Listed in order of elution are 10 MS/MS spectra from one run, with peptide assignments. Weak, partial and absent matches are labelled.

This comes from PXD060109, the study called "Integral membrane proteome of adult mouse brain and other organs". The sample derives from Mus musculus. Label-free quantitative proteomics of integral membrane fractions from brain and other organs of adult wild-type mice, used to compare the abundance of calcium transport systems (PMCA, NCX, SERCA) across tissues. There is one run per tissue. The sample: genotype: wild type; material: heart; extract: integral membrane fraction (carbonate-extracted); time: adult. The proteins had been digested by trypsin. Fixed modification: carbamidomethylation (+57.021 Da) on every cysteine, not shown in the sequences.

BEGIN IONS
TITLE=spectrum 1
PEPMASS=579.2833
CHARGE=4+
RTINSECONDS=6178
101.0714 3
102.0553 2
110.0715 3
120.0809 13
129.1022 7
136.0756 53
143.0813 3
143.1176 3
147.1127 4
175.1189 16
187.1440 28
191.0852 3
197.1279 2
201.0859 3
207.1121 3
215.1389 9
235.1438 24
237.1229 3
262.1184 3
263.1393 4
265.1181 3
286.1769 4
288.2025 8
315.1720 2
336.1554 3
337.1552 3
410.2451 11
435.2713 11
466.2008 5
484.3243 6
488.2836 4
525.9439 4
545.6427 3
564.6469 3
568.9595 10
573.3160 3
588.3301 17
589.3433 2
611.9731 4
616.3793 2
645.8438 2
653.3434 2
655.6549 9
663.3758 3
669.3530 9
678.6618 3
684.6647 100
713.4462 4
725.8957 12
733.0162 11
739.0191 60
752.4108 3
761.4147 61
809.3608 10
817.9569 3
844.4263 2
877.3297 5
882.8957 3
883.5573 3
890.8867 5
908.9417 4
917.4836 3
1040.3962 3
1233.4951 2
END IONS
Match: VYSMEEREDQIDRLDFIR
Confidence: 99%
Molecular formula: C99H156N28O34S
Peak assignments:
- 175.1189: y1
- 288.2025: y2
- 435.2713: y3
- 663.3758: y5
- 410.2451: y6++
- 588.3301: y9++
- 645.8438: y10++
- 525.9439: y12+++
- 568.9595: y13+++
- 611.9731: y14+++
- 655.6549: y15+++
- 684.6647: y16+++
- 739.0191: y17+++
- 263.1393: b2
- 917.4836: y7-NH3
- 844.4263: y13-NH3++
- 908.9417: y14-NH3++
- 235.1438: a2
- 101.0714: imm. Q
- 102.0553: imm. E
- 120.0809: imm. F
- 136.0756: imm. Y

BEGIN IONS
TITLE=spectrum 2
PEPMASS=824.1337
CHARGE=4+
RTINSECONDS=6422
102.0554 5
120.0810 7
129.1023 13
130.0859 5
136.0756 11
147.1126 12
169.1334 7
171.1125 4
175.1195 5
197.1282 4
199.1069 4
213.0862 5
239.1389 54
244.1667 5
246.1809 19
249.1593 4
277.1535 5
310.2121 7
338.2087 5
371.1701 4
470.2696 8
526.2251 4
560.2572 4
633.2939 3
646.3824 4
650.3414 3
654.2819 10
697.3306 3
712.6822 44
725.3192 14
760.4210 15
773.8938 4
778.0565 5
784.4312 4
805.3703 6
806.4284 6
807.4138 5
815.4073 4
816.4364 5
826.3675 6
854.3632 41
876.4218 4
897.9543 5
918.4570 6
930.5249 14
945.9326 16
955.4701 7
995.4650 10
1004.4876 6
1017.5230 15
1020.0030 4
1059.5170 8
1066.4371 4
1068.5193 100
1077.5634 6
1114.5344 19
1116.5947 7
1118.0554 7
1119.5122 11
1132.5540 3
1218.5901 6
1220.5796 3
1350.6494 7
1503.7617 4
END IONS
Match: [Gln->pyro-Glu]-QREEQAEPDGTEDADKSAYLM[Oxidation]GLNSADLLK
Confidence: 90%
Molecular formula: C137H217N37O55S
Peak assignments:
- 147.1126: y1
- 646.3824: y6
- 760.4210: y7
- 930.5249: y9
- 1077.5634: y10
- 1114.5344: y21++
- 1220.5796: y23++
- 526.2251: b4
- 654.2819: b5
- 725.3192: b6
- 854.3632: b7
- 1066.4371: b9
- 129.1023: y1-H2O
- 130.0859: y1-NH3
- 697.3306: a6
- 826.3675: a7
- 102.0554: imm. E
- 136.0756: imm. Y

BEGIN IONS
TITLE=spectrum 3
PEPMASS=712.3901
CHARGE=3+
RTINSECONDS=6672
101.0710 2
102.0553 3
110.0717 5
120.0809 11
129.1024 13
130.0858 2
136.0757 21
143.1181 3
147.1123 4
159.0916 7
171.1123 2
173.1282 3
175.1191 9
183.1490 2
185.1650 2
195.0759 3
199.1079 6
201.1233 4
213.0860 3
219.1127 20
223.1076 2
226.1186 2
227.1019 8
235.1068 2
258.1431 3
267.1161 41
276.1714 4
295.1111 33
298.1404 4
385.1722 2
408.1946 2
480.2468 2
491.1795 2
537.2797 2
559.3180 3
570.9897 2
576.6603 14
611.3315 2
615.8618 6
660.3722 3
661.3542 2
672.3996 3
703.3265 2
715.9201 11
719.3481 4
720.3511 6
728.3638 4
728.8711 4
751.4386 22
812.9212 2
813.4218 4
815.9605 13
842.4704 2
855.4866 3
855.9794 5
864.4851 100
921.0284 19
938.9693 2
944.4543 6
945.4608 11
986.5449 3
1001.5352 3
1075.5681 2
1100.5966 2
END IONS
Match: YMLPEASILVTTRPSTISR
Confidence: 99%
Molecular formula: C94H159N25O29S
Peak assignments:
- 175.1191: y1
- 660.3722: y6
- 559.3180: y10++
- 615.8618: y11++
- 672.3996: y12++
- 715.9201: y13++
- 751.4386: y14++
- 815.9605: y15++
- 864.4851: y16++
- 576.6603: y16+++
- 921.0284: y17++
- 986.5449: y18++
- 295.1111: b2
- 408.1946: b3
- 1001.5352: y9-NH3
- 1100.5966: y10-NH3
- 855.4866: y16-H2O++
- 855.9794: y16-NH3++
- 267.1161: a2
- 173.1282: internal SI-CO
- 199.1079: internal PE-CO
- 201.1233: internal SI
- 227.1019: internal PE
- 298.1404: internal PEA
- 385.1722: internal PEAS
- 102.0553: imm. E
- 136.0757: imm. Y

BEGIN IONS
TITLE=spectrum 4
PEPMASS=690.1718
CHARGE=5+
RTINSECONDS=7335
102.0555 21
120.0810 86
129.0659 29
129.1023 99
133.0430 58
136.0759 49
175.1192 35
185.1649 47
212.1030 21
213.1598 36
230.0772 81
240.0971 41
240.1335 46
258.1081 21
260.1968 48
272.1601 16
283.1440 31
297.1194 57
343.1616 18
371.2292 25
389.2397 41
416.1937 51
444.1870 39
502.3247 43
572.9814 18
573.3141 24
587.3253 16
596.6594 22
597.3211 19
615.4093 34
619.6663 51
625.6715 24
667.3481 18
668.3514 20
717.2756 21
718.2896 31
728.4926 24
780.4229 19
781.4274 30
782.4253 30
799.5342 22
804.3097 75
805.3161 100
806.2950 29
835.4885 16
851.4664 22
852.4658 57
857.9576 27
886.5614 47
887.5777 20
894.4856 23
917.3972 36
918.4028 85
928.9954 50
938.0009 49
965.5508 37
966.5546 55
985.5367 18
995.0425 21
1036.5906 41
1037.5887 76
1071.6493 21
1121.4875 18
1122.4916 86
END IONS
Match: IVVHM[Oxidation]AHALKPGEFGLASICNGGGGASALLIEKL
Confidence: 90%
Molecular formula: C153H252N42O44S2
Peak assignments:
- 260.1968: y2
- 389.2397: y3
- 502.3247: y4
- 615.4093: y5
- 728.4926: y6
- 799.5342: y7
- 886.5614: y8
- 1071.6493: y11
- 213.1598: b2
- 572.9814: b16+++
- 894.4856: b17++
- 596.6594: b17+++
- 938.0009: b18++
- 625.6715: b18+++
- 371.2292: y3-H2O
- 928.9954: b18-H2O++
- 985.5367: b19-H2O++
- 185.1649: a2
- 272.1601: internal LAS
- 102.0555: imm. E
- 120.0810: imm. F
- 133.0430: imm. C(cam)
- 573.3141: b16+++ isotope

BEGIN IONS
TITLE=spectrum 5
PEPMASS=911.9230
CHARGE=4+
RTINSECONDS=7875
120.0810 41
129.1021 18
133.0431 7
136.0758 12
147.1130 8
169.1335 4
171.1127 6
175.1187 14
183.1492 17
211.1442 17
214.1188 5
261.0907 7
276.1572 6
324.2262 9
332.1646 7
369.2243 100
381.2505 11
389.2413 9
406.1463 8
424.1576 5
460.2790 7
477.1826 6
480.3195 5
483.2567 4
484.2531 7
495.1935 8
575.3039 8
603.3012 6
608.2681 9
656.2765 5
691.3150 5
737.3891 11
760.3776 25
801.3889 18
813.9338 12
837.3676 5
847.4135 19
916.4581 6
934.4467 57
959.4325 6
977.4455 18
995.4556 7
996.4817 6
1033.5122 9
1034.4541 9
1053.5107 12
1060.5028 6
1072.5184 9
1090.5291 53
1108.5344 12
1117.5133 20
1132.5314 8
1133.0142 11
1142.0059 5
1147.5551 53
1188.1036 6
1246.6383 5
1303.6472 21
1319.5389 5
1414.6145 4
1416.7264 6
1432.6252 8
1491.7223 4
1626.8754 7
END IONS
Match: EEM[Oxidation]HLEDSANFIKYETNLTFVGCVGM[Oxidation]LDPPR
Confidence: 90%
Molecular formula: C158H242N40O53S3
Peak assignments:
- 175.1187: y1
- 369.2243: y3
- 484.2531: y4
- 801.3889: y7
- 1060.5028: y9
- 1117.5133: y10
- 656.2765: b5
- 1319.5389: b11
- 1432.6252: b12
- 977.4455: b16++
- 1034.4541: b17++
- 1414.6145: b12-H2O
- 1132.5314: b19-H2O++
- 1133.0142: b19-NH3++
- 120.0810: imm. F
- 133.0431: imm. C(cam)
- 136.0758: imm. Y
Likely co-fragmented peptide: EMYALTQGTIPIIGVGGVSSGQDALEK, 3+, precursor 912.14. Ions: y1 147.1130, b2 261.0907, y2 276.1572, y3 389.2413, b3 424.1576, y4 460.2790, b4 495.1935, y5 575.3039, y8 847.4135, y9 934.4467, b9 995.4556, b10 1108.5344, y13 1246.6383, y14 1303.6472, y17 1626.8754

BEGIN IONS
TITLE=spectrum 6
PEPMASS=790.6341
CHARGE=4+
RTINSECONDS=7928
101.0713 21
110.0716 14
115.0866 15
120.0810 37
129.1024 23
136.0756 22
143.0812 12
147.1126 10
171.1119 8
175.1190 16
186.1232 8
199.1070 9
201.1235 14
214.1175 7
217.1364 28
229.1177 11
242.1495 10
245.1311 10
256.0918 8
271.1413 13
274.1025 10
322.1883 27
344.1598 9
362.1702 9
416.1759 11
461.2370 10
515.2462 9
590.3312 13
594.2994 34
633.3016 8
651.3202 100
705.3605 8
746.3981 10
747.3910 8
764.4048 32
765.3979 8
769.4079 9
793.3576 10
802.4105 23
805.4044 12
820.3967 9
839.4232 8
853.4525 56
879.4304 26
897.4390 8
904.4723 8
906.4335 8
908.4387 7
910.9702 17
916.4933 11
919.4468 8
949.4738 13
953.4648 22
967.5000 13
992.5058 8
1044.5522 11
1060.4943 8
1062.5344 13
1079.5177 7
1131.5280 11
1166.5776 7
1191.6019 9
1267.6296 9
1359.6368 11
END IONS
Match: MLPTYVCATPDGTEKGDFLALDLGGTNFR
Confidence: 90%
Molecular formula: C139H215N35O45S2
Peak assignments:
- 175.1190: y1
- 322.1883: y2
- 594.2994: y5
- 651.3202: y6
- 764.4048: y7
- 879.4304: y8
- 992.5058: y9
- 906.4335: y25+++
- 245.1311: b2
- 705.3605: b6
- 746.3981: y7-H2O
- 217.1364: a2
- 256.0918: internal DGT-H2O
- 274.1025: internal DGT
- 344.1598: internal PTY-H2O
- 362.1702: internal PTY
- 461.2370: internal PTYV
- 120.0810: imm. F
- 136.0756: imm. Y

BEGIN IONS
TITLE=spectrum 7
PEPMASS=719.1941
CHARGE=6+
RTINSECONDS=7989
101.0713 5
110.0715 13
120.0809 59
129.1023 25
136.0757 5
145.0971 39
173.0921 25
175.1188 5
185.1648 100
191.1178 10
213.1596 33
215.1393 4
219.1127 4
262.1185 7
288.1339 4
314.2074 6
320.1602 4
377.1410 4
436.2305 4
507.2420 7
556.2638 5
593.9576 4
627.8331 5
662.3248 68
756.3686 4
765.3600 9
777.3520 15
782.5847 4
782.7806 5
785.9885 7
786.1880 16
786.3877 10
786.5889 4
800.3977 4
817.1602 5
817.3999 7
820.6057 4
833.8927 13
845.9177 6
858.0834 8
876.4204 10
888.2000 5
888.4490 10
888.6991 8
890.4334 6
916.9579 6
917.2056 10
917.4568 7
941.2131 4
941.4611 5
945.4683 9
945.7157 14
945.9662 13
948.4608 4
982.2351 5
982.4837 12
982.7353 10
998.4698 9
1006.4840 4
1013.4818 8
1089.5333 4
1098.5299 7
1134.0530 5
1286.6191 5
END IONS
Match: VITAFNDGLNHLDSLKGTFASLSELHCDKLHVDPENFR
Confidence: 90%
Molecular formula: C190H293N53O60S
Peak assignments:
- 175.1188: y1
- 436.2305: y3
- 662.3248: y5
- 777.3520: y6
- 876.4204: y7
- 1013.4818: y8
- 507.2420: y8++
- 627.8331: y10++
- 765.3600: y12++
- 833.8927: y13++
- 556.2638: y13+++
- 890.4334: y14++
- 593.9576: y14+++
- 998.4698: y16++
- 1098.5299: y18++
- 1134.0530: y19++
- 756.3686: y19+++
- 1286.6191: y22++
- 858.0834: y22+++
- 213.1596: b2
- 314.2074: b3
- 1089.5333: y18-H2O++
- 800.3977: b8-H2O
- 185.1648: a2
- 145.0971: internal TA-CO
- 173.0921: internal TA
- 191.1178: internal AF-CO
- 215.1393: internal IT
- 219.1127: internal AF
- 262.1185: internal FN
- 320.1602: internal TAF
- 110.0715: imm. H
- 120.0809: imm. F

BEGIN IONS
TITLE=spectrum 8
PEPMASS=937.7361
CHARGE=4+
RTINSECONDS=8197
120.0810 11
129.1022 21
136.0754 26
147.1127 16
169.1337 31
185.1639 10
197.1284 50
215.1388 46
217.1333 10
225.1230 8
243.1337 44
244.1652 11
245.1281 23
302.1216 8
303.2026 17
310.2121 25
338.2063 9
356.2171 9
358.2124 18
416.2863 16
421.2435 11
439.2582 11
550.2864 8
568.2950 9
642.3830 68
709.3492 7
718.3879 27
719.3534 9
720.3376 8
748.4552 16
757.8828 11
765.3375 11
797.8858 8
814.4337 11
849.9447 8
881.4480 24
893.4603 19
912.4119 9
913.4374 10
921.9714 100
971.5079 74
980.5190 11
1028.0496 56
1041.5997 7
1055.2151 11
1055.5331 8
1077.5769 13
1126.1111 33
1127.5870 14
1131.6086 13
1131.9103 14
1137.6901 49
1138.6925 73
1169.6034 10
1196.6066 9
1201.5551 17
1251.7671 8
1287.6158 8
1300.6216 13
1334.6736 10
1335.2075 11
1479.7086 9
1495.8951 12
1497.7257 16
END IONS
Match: ELLTEFGYKGEETPVIVGSALCALEQRDPELGVK
Confidence: 90%
Molecular formula: C166H267N41O55S
Peak assignments:
- 147.1127: y1
- 303.2026: y3
- 416.2863: y4
- 642.3830: y6
- 757.8828: y13++
- 814.4337: y14++
- 849.9447: y15++
- 893.4603: y16++
- 921.9714: y17++
- 971.5079: y18++
- 1028.0496: y19++
- 1077.5769: y20++
- 1126.1111: y21++
- 243.1337: b2
- 356.2171: b3
- 797.8858: b14++
- 129.1022: y1-H2O
- 225.1230: b2-H2O
- 338.2063: b3-H2O
- 439.2582: b4-H2O
- 568.2950: b5-H2O
- 1479.7086: b13-H2O
- 215.1388: a2
- 169.1337: internal PV-CO
- 197.1284: internal PV
- 310.2121: internal PVI
- 120.0810: imm. F
- 136.0754: imm. Y

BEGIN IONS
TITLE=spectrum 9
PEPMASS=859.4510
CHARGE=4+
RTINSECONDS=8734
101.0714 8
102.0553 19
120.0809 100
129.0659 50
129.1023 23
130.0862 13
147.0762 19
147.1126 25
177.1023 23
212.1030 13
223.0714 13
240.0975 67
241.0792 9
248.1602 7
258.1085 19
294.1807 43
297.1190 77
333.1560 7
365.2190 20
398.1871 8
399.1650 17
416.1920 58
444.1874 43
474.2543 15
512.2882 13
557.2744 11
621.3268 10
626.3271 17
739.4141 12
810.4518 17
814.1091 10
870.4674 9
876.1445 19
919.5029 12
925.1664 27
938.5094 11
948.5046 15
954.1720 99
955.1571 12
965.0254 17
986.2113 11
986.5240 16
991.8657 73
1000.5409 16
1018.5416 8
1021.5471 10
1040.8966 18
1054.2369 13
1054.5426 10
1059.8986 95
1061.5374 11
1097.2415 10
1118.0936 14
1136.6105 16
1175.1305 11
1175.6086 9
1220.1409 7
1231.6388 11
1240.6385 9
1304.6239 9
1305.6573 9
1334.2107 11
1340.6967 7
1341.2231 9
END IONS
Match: EQGFLSFWRGNLANVIRYFPTQALNFAFK
Confidence: 99%
Molecular formula: C164H236N42O40
Peak assignments:
- 147.1126: y1
- 294.1807: y2
- 365.2190: y3
- 512.2882: y4
- 626.3271: y5
- 739.4141: y6
- 810.4518: y7
- 938.5094: y8
- 1136.6105: y10
- 965.0254: y16++
- 1000.5409: y17++
- 814.1091: y21+++
- 876.1445: y22+++
- 925.1664: y23+++
- 954.1720: y24+++
- 991.8657: y25+++
- 1040.8966: y26+++
- 1059.8986: y27+++
- 258.1085: b2
- 129.1023: y1-H2O
- 130.0862: y1-NH3
- 1021.5471: y9-H2O
- 240.0975: b2-H2O
- 241.0792: b2-NH3
- 297.1190: b3-H2O
- 444.1874: b4-H2O
- 557.2744: b5-H2O
- 1304.6239: b11-H2O
- 986.5240: b17-NH3++
- 1240.6385: b21-NH3++
- 102.0553: a1
- 333.1560: internal QGF
- 101.0714: imm. Q
- 120.0809: imm. F

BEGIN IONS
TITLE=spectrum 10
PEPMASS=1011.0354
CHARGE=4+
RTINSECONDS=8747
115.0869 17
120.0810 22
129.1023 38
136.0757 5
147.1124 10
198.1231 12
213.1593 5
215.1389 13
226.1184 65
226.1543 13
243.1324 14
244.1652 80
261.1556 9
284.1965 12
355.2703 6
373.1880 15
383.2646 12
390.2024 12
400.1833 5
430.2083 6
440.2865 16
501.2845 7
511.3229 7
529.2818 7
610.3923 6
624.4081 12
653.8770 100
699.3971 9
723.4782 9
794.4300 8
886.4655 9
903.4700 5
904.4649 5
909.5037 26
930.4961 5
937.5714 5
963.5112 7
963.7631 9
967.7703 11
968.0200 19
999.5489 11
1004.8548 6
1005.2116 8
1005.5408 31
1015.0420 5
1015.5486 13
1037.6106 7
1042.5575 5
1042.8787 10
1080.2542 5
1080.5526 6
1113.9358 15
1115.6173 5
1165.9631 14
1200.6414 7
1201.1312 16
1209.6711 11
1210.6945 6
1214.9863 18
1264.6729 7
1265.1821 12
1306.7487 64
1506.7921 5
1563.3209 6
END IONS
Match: SSPQFGVTLLTYELLQRWFYVDFGGVKPVGSEPVPK
Confidence: 60%
Peak assignments:
- 147.1124: y1
- 244.1652: y2
- 440.2865: y4
- 909.5037: y9
- 1037.6106: y10
- 699.3971: y14++
- 400.1833: b4
- 1265.1821: b21++
- 129.1023: y1-H2O
- 226.1543: y2-H2O
- 794.4300: y8-H2O
- 373.1880: internal PQF
- 430.2083: internal PQFG
- 120.0810: imm. F
- 136.0757: imm. Y
Likely co-fragmented peptide: IVAVIGAVVDVQFDEGLPPILNALEVQGR, 3+, precursor 1011.24. Ions: b2 213.1593, b3 284.1965, b4 383.2646, b7 624.4081, b8 723.4782, b10 937.5714, y12 1306.7487